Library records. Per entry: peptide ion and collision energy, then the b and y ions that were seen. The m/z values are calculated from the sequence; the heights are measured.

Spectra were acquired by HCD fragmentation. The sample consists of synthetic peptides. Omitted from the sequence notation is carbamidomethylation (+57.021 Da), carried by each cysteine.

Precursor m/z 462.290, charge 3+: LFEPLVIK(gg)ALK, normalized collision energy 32
- 147.113	37 = y1+
- 260.197	22 = y2+
- 261.160	48 = b2+
- 331.234	40 = y3+
- 343.732	13 = y5++
- 390.202	25 = b3+
- 487.255	30 = b4+
- 498.334	29 = y8++
- 573.372	100 = y4+
- 600.339	22 = b5+
- 686.456	98 = y5+
- 699.408	12 = b6+
- 785.524	36 = y6+
- 898.608	16 = y7+
- 995.661	15 = y8+

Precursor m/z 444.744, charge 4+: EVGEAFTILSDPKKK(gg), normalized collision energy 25
- 229.118	6 = b2+
- 261.156	6 = y1+
- 286.140	3 = b3+
- 307.703	100 = y4++
- 365.216	2 = y5++
- 381.896	3 = y9+++
- 389.251	5 = y2+
- 408.732	20 = y6++
- 415.182	2 = b4+
- 465.274	98 = y7++
- 486.219	13 = b5+
- 517.346	2 = y3+
- 521.816	64 = y8++
- 572.340	65 = y9++
- 614.398	26 = y4+
- 633.288	6 = b6+
- 645.874	10 = y10++
- 681.393	15 = y11++
- 729.425	4 = y5+
- 734.336	3 = b7+
- 774.425	2 = y13++
- 816.457	13 = y6+
- 847.420	2 = b8+
- 929.541	9 = y7+

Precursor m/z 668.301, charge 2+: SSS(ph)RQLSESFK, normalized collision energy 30
- 147.113	100 = y1+
- 175.071	5 = b2+
- 294.181	66 = y2+
- 381.213	85 = y3+
- 497.769	44 = y8++
- 510.256	20 = y4+
- 581.269	29 = y9++
- 597.288	44 = y5+
- 626.229	8 = b5+
- 710.372	20 = y6+
- 739.313	16 = b6+
- 838.430	13 = y7+
- 955.388	16 = b8+
- 1042.420	10 = b9+
- 1189.489	11 = b10+

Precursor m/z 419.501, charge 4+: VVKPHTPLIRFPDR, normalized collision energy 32
- 175.119	57 = y1+
- 199.144	9 = b2+
- 281.179	2 = b5++
- 290.146	1 = y2+
- 331.703	2 = b6++
- 338.535	14 = y8+++
- 345.688	1 = y5++
- 372.217	1 = y9+++
- 387.199	10 = y3+
- 402.230	8 = y6++
- 417.903	14 = y10+++
- 450.254	49 = y11+++
- 458.772	12 = y7++
- 492.953	21 = y12+++
- 507.298	100 = y8++
- 525.975	6 = y13+++
- 534.267	6 = y4+
- 557.822	36 = y9++
- 561.351	10 = b5+
- 626.352	29 = y10++
- 674.878	80 = y11++